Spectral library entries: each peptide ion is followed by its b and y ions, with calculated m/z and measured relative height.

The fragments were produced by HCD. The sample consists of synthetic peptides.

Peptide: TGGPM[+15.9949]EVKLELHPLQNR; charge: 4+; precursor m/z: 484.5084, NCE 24
159.076 15 b2
175.119 1 y1
216.098 3 b3
314.182 18 y5^2+
373.880 1 y9^3+
382.712 1 y6^2+
416.579 1 y10^3+
417.220 2 y3
436.892 3 b12^3+
439.254 6 y7^2+
449.602 6 y11^3+
460.186 1 b5
465.242 1 b9^2+
492.616 1 y12^3+
503.775 1 y8^2+
506.938 1 b14^3+
529.763 1 b10^2+
530.305 1 y4
541.628 1 y13^3+
549.624 1 b15^3+
560.317 4 y9^2+
573.979 27 y14^3+
586.305 1 b11^2+
589.229 1 b6
592.986 77 y15^3+
611.993 100 y16^3+
624.365 3 y10^2+
627.357 12 y5
654.834 3 b12^2+
673.899 1 y11^2+
688.297 1 b7
738.420 1 y12^2+
764.416 1 y6
811.938 1 y13^2+
1171.603 1 b11

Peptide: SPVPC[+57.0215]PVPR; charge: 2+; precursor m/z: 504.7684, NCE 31
175.119 1 y1
185.092 21 b2
234.650 1 y4^2+
272.172 2 y2
284.160 11 b3
314.665 2 y5^2+
363.192 30 y6^2+
371.240 1 y3
381.213 1 b4
412.726 2 y7^2+
461.252 1 y8^2+
468.293 23 y4
541.244 1 b5
628.324 6 y5
725.376 100 y6
824.445 7 y7
834.418 1 b8
921.497 1 y8

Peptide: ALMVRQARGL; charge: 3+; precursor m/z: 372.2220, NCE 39
132.102 27 y1
185.128 12 b2
189.123 12 y2
345.224 3 y3
350.714 4 y6^2+
400.248 23 y7^2+
416.262 16 y4
465.769 100 y8^2+
522.311 16 y9^2+
544.320 34 y5

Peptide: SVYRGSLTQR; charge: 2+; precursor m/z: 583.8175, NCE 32
175.119 90 y1
187.108 35 b2
303.178 7 y2
350.171 4 b3
404.225 8 y3
409.236 8 y7^2+
490.767 13 y8^2+
506.272 22 b4
517.309 9 y4
563.294 5 b5
604.341 11 y5
650.326 12 b6
661.363 100 y6
763.410 41 b7
864.457 37 b8
992.516 50 b9

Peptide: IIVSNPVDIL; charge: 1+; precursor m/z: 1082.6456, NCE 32
227.175 84 b2
245.186 3 y2
326.244 41 b3
360.213 4 y3
413.276 11 b4
459.281 2 y4
527.319 24 b5
556.334 100 y5
624.372 13 b6
670.377 6 y6
723.440 4 b7
757.409 1 y7
838.467 26 b8
951.551 5 b9